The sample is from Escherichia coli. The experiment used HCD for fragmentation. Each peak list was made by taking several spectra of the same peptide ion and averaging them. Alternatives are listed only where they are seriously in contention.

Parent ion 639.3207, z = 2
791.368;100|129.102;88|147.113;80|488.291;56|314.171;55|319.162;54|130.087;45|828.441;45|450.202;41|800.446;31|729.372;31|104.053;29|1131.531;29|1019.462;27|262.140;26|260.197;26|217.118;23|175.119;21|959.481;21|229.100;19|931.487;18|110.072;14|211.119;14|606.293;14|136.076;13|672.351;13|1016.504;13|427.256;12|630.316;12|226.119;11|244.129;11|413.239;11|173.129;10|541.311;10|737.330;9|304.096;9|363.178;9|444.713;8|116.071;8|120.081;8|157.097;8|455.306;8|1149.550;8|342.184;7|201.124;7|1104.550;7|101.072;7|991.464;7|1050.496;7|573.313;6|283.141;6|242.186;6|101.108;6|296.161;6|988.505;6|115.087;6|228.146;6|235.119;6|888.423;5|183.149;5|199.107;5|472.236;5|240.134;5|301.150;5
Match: AREALMGVMGDK
P(correct): 99%
Explained intensity: 60%
Cleavages seen: 8 of 11
Protein match: Protein translocase subunit SecD (secD, P0AG90)
Position in protein: 87-98
Residues the ladder does not order: A1-R2, E3-L5
What each peak is:
K immonium 101.11
M immonium 104.05
y1-H2O 129.10
y1-NH3 130.09
y1 147.11
int. GV 157.10
b2-NH3 211.12
b2 228.15
y2-H2O 244.13
y2 262.14
int. EAL-H2O 296.16
y3-H2O 301.15
int. MGD 304.10
int. EAL 314.17
y3 319.16
y4 450.20
b5 541.31
y6 606.29
precursor-H2O 2+ 630.32
b6 672.35
b7 729.37
y7 737.33
a8 800.45
b8 828.44
a9 931.49
b9 959.48
a10 988.51
b10 1016.50
y10 1050.50
b11 1131.53